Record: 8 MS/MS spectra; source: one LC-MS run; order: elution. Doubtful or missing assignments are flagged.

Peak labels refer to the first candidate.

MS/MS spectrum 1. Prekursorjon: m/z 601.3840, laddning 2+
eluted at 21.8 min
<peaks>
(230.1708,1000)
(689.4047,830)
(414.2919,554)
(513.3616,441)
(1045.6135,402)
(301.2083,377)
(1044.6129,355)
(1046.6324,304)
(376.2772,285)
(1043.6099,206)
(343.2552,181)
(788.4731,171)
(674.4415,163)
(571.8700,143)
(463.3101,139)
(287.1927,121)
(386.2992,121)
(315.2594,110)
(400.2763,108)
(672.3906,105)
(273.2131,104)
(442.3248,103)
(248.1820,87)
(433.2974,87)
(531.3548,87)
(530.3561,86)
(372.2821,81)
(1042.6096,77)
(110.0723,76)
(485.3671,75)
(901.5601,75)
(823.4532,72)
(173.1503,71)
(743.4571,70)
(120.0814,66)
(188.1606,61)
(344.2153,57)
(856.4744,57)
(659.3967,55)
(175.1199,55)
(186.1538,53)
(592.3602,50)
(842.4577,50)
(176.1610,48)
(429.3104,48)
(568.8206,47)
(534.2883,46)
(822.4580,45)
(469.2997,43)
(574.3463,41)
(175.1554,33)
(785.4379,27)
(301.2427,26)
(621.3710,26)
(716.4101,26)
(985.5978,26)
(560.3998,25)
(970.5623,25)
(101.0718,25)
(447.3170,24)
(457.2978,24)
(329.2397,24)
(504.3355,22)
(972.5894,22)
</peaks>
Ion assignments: 376.2772 y1+; 463.3101 y2+; 689.4047 y4+; 788.4731 y5+; 901.5601 y6+; 301.2083 b1+; 414.2919 b2+; 513.3616 b3+; 574.3463 y3-H2O+; 273.2131 a1+; 386.2992 a2+; 485.3671 a3+; 230.1708 intact tag
Rank 1: [+229.1629]-AIVPESK[+229.1629]
Match probability: 90%

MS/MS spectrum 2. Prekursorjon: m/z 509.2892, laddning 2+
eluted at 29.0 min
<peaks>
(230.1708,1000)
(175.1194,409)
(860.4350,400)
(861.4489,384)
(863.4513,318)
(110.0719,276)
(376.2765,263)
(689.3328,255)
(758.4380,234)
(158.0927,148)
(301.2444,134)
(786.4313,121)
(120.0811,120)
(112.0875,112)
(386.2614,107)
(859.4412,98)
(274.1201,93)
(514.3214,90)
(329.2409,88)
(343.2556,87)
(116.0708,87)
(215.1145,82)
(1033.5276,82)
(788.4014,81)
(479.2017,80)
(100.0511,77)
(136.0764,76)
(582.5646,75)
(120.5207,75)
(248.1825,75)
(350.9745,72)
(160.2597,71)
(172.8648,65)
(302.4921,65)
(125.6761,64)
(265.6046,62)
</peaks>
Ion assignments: no ion series assigned
Rank 1: unassigned

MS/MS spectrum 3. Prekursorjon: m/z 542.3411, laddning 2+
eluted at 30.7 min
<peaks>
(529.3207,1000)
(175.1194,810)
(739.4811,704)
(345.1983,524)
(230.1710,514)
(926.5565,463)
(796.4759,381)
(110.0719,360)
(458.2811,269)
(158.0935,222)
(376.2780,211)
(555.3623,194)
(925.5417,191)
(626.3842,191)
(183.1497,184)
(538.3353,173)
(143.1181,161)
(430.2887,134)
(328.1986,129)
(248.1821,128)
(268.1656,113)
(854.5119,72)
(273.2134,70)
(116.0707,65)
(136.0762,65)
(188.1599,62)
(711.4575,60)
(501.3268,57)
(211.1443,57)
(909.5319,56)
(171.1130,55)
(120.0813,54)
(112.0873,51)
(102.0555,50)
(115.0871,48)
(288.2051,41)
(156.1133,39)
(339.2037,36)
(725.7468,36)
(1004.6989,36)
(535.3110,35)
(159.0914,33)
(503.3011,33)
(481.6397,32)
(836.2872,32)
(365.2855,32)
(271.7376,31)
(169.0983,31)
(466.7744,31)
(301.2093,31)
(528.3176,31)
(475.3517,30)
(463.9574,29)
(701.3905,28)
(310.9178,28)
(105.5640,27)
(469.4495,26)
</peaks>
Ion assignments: 175.1194 y1+; 288.2051 y2+; 555.3623 y5+; 739.4811 y7+; 345.1983 b1+; 458.2811 b2+; 529.3207 b3+; 796.4759 b6+; 158.0935 y1-NH3+; 328.1986 y3-NH3+; 538.3353 y5-NH3+; 430.2887 a2+; 501.3268 a3+; 143.1181 int. IG-CO; 169.0983 int. AP; 171.1130 int. IG; 183.1497 int. PI-CO; 211.1443 int. PI; 268.1656 int. PIG; 339.2037 int. APIG; 112.0873 R-NH3 immonium; 230.1710 intact tag
Rank 1: [+229.1629]-DLAPIGIR
Match probability: 55%

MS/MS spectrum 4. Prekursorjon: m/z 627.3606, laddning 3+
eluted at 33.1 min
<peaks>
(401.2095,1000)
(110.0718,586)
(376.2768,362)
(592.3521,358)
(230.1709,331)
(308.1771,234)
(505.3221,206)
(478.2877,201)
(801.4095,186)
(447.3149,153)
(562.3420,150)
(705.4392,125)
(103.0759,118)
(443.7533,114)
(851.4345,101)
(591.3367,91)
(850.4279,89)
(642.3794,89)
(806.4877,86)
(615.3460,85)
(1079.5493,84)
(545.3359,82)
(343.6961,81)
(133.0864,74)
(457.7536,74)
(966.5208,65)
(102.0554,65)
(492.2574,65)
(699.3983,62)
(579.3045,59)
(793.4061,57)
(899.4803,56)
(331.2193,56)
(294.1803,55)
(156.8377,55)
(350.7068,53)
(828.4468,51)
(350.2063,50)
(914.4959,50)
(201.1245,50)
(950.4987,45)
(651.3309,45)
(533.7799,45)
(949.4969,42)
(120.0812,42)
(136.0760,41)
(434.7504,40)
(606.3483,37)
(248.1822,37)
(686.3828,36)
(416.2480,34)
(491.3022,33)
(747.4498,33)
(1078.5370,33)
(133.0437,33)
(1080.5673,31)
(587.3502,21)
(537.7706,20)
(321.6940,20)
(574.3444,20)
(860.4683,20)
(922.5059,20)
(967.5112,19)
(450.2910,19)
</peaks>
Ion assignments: no ion series assigned
Rank 1: unidentified

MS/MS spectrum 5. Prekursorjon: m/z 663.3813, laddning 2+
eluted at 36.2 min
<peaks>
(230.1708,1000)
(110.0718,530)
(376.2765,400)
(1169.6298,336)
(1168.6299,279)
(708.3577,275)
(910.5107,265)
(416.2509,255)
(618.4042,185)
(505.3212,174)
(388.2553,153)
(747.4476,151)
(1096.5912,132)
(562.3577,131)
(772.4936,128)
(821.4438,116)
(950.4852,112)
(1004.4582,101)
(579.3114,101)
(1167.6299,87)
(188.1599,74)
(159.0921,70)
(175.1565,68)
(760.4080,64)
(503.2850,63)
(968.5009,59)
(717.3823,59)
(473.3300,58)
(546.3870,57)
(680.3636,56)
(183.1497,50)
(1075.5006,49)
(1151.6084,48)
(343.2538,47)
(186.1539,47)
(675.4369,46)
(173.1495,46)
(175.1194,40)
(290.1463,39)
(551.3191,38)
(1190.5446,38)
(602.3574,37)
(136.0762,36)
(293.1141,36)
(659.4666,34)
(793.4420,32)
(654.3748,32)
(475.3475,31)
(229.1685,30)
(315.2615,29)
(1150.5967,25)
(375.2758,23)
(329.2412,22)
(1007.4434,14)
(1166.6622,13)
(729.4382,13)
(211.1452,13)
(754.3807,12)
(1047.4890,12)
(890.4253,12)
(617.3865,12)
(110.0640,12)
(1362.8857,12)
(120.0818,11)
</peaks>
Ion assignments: no ion series assigned
Rank 1: none found

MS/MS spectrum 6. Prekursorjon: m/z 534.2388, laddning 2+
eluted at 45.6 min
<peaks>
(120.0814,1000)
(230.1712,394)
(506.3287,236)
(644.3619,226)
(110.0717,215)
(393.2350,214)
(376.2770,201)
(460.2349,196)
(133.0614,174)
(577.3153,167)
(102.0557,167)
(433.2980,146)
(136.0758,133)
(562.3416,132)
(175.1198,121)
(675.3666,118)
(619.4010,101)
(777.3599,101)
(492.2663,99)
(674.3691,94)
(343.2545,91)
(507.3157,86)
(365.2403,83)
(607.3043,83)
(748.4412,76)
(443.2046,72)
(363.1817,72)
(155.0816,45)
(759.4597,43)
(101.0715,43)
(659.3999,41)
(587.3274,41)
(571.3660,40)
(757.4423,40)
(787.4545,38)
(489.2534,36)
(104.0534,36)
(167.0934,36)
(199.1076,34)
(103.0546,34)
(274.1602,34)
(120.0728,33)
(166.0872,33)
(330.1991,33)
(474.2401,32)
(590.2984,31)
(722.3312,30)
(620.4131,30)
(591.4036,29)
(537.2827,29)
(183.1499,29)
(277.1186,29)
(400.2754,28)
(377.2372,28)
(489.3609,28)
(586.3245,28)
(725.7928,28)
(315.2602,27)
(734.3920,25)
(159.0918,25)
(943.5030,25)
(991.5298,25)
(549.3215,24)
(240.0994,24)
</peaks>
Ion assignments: no ion series assigned
Rank 1: none found

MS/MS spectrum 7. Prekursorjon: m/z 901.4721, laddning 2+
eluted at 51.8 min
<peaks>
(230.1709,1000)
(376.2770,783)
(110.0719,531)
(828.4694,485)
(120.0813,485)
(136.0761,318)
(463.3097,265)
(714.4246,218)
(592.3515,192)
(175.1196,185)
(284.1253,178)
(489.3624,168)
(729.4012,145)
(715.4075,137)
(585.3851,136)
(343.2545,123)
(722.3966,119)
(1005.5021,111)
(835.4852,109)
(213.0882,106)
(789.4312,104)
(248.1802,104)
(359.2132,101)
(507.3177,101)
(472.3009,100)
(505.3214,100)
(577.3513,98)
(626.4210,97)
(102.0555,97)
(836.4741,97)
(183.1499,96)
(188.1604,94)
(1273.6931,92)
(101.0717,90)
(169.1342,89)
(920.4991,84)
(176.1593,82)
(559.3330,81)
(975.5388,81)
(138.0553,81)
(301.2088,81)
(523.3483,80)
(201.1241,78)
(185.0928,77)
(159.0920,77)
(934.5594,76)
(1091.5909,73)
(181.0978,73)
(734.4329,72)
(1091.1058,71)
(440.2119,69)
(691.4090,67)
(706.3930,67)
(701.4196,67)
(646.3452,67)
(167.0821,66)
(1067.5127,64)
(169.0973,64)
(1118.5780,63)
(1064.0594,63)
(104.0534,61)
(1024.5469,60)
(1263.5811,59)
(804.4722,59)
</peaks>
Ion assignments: no ion series assigned
Rank 1: no peptide assigned

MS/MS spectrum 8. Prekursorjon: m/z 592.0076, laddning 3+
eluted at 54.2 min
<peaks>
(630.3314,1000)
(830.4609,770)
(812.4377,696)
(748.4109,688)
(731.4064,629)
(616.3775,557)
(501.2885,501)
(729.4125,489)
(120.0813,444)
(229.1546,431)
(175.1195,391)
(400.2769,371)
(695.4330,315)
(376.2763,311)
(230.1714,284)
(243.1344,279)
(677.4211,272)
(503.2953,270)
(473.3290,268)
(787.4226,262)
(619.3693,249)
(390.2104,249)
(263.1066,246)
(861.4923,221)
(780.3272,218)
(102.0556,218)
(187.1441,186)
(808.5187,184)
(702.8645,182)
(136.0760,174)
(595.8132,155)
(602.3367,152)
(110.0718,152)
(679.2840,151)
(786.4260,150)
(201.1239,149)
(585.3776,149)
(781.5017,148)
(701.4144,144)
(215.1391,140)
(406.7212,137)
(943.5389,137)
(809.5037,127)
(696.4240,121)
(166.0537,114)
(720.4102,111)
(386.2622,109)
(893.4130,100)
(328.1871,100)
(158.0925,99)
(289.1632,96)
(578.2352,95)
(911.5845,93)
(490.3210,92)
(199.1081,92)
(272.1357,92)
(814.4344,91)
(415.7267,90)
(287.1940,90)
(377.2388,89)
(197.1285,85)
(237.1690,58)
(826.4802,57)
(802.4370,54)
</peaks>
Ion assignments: no ion series assigned
Rank 1: no confident match

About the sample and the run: Sample organism: Homo sapiens. Sample details: run type: fraction series; material: synovial tissue; mixed groups: rheumatoid arthritis pools and osteoarthritis pools; extract: high pH reversed-phase peptide fraction. The proteins were cleaved with trypsin. Acquired on Q Exactive with HCD.